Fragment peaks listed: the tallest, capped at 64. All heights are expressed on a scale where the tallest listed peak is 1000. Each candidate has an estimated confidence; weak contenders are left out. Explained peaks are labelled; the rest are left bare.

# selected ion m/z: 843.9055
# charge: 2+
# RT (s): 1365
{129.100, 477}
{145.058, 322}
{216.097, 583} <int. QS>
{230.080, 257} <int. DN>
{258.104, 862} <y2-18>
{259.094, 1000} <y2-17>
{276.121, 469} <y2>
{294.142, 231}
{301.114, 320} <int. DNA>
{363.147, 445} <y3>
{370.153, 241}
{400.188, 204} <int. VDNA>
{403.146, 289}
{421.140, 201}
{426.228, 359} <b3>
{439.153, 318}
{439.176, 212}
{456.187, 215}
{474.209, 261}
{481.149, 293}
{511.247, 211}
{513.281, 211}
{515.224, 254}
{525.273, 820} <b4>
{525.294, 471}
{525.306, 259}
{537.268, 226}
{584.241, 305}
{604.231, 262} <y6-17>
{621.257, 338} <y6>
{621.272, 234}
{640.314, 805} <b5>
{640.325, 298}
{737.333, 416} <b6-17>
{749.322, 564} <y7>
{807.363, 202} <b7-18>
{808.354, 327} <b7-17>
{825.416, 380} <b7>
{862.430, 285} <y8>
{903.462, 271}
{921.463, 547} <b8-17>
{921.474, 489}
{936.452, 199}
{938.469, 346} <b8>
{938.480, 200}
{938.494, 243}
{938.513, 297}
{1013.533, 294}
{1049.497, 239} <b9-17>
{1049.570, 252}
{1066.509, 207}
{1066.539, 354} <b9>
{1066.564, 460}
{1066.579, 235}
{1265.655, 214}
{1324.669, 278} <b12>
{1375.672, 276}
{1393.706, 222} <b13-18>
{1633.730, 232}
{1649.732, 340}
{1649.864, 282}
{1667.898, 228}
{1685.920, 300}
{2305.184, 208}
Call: (-17.03)-QWKVDNALQSGNSQE
Reliability: confident
Modified residues: cyclisation to pyroglutamate on the N-terminus; Molecular formula: C71H107N21O27; Precursor mass error: +18.9 ppm; Bond coverage: 8 of 14; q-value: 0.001; Order not fixed by the main ion series: Q1-K3, N6-A7, S10-N12, Q14-E15

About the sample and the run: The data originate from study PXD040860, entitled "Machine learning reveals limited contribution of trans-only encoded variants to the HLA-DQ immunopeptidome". The sample is from Homo sapiens. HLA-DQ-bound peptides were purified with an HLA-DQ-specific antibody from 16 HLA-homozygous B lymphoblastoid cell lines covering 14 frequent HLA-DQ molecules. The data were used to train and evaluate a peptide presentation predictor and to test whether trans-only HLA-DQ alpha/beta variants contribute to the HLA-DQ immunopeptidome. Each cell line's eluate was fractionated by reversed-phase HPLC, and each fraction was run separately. The sample: run type: fraction series; strain: IHW09075; material: HLA-homozygous B lymphoblastoid cells; medium: RPMI with 15% fetal bovine serum and sodium pyruvate; extract: HLA-DQ-bound peptides (SPVL3 antibody affinity eluate); fraction: RP-HPLC fraction 20. Take into account that no protease digestion was applied to these peptides. Instrument of acquisition: TripleTOF 5600.